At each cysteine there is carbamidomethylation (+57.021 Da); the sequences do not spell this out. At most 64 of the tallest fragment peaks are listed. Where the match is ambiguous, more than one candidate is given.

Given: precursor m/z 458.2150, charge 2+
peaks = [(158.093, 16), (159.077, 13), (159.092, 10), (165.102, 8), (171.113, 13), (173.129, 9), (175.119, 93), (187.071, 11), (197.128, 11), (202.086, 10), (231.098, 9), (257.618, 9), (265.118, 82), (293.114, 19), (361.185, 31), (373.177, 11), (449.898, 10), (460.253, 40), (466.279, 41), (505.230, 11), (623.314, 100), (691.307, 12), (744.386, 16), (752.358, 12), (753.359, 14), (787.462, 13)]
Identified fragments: y1 at 175.119 | y3 at 361.185 | y4 at 460.253 | y5 at 623.314 | y6 at 752.358 | b2 at 293.114 | y1-NH3 at 158.093 | a2 at 265.118 | internal-AD-CO at 159.077 | internal-VA at 171.113 | internal-AD at 187.071
Best hit: YEYVADR
Match probability: 0.98
Elemental formula: C41H58N10O14 | Mass error: +2.2 ppm | Share of listed intensity explained: 69% | Measured neutral mass: 914.415 Da | Order taken from the database: A5-D6

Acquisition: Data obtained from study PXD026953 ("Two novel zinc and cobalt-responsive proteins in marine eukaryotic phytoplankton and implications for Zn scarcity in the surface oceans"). The peptides result from digestion with trypsin. Mass spectrometer used: Q Exactive.